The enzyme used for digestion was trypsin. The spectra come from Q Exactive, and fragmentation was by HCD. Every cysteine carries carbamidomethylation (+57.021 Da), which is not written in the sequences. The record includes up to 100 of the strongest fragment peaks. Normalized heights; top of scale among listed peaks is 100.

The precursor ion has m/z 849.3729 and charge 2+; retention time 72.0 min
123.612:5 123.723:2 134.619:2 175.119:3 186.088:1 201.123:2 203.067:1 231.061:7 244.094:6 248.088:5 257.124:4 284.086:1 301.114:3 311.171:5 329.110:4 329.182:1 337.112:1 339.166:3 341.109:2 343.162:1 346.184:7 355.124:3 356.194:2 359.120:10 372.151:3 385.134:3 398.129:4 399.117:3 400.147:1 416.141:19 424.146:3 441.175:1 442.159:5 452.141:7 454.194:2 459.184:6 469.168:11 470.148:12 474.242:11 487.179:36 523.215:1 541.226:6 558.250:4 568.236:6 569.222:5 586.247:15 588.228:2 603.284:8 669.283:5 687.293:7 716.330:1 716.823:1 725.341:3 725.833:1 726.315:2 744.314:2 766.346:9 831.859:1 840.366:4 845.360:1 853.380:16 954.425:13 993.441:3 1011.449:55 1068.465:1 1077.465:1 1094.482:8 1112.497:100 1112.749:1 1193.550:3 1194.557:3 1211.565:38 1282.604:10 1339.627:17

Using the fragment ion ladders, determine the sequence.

The uncharged mass of the precursor at m/z 849.3729 (2+) is 1696.731 Da.

y series, C-terminal residue first, counted from water plus a proton (19.018):
y1 175.119: +156.101 = R
y3 346.184: +171.065 = a mass that would fit G + N
y4 474.242: +128.058 = Q
y5 603.284: +129.042 = E
y6 766.346: +163.062 = Y
y7 853.380: +87.034 = S
y8 954.425: +101.045 = T
y9 1011.449: +57.024 = G
y10 1112.497: +101.048 = T
y11 1211.565: +99.068 = V
y12 1282.604: +71.039 = A
y13 1339.627: +57.023 = G
Delta mass, final y ion to intact peptide (MH+): 358.11 = residues not identified by this step

b series from the N-terminal end, starting value H+ (1.007):
b2 231.061: +230.054 = a gap consistent with D + D
b3 359.120: +128.059 = Q
b4 416.141: +57.021 = G
b5 487.179: +71.038 = A
b6 586.247: +99.068 = V
b7 687.293: +101.046 = T
b8 744.314: +57.021 = G
b9 845.360: +101.046 = T

What the steps support is [230.054]QGAVTGTSYEQ[171.065]R; they leave the rest open.

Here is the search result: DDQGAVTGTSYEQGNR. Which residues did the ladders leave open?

DD accounts for the 230.054 gap (calc. 230.054).
GN accounts for the 171.065 gap (calc. 171.064).
Its calculated mass is 1696.729 Da, and the precursor gives 1696.731.

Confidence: 0.99
Fragment ions: 175.119 y1, 346.184 y3, 474.242 y4, 603.284 y5, 766.346 y6, 853.380 y7, 954.425 y8, 1011.449 y9, 1112.497 y10, 1211.565 y11, 1282.604 y12, 1339.627 y13, 231.061 b2, 359.120 b3, 416.141 b4, 487.179 b5, 586.247 b6, 687.293 b7, 744.314 b8, 845.360 b9, 993.441 y9-H2O, 1094.482 y10-H2O, 1193.550 y11-H2O, 725.341 y14-H2O^2, 725.833 y14-NH3^2, 341.109 b3-H2O, 398.129 b4-H2O, 399.117 b4-NH3, 469.168 b5-H2O, 470.148 b5-NH3, 568.236 b6-H2O, 569.222 b6-NH3, 669.283 b7-H2O, 203.067 a2, 459.184 a5, 558.250 a6, 840.366 parent-H2O^2, 186.088 internal-QG, 201.123 internal-VT, 244.094 internal-DQ, 257.124 internal-QGA, 301.114 internal-DQG, 329.182 internal-GAVT, 356.194 internal-QGAV, 372.151 internal-DQGA, 1194.557 y11-H2O M+1